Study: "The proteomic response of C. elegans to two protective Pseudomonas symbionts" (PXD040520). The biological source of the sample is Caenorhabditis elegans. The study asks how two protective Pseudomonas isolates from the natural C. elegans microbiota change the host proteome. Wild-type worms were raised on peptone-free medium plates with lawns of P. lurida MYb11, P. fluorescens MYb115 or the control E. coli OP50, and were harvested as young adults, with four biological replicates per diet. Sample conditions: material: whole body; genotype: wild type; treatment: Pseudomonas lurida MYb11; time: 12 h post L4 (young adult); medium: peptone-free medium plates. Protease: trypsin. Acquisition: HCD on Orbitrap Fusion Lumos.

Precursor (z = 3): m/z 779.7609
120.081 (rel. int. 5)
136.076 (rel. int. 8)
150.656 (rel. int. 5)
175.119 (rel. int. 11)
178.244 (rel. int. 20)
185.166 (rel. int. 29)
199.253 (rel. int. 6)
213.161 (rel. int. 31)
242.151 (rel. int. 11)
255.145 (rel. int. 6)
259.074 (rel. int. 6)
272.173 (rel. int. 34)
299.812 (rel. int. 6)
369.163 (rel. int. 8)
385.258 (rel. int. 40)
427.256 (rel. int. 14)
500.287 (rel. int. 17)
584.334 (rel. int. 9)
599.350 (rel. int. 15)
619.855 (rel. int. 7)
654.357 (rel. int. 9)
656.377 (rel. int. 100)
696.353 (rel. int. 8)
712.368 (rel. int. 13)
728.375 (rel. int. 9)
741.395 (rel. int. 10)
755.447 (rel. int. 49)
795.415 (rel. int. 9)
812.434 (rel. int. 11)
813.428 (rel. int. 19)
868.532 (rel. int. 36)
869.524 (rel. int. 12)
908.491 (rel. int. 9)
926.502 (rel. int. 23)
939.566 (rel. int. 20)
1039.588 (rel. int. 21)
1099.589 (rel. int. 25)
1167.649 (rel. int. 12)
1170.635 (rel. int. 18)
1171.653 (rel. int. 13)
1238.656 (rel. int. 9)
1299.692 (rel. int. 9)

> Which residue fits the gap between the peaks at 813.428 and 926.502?
The gap comes to 113.074. The residue that fits is leucine or isoleucine (L/I), residue mass 113.084.

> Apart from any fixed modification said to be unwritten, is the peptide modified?
Yes, it bears carbamidomethylation on C13.

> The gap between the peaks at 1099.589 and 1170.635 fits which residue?
The two peaks differ by 71.046; this matches alanine (A), residue mass 71.037.

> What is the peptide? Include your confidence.
VLVDPGMTILQAC(cam)ALVGVDIPR
Estimated confidence: 0.99

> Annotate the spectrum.
mz,ion
656.377,y6
755.447,y7
385.258,y3
868.532,y8
272.173,y2
213.161,b2
185.166,a2
1099.589,y10
926.502,b9
1039.588,b10
939.566,y9
813.428,b8
1170.635,y11
500.287,y4
599.350,y5
427.256,b4
712.368,b7
1167.649,b11
175.119,y1
242.151,int LQ
795.415,b8-H2O
908.491,b9-H2O
255.145,y2-NH3

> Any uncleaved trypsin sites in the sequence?
The peptide contains none.

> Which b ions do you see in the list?
b2, b4, b7, b8, b9, b10 and b11.

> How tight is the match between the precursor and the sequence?
Calc. m/z 779.7605, error +0.5 ppm.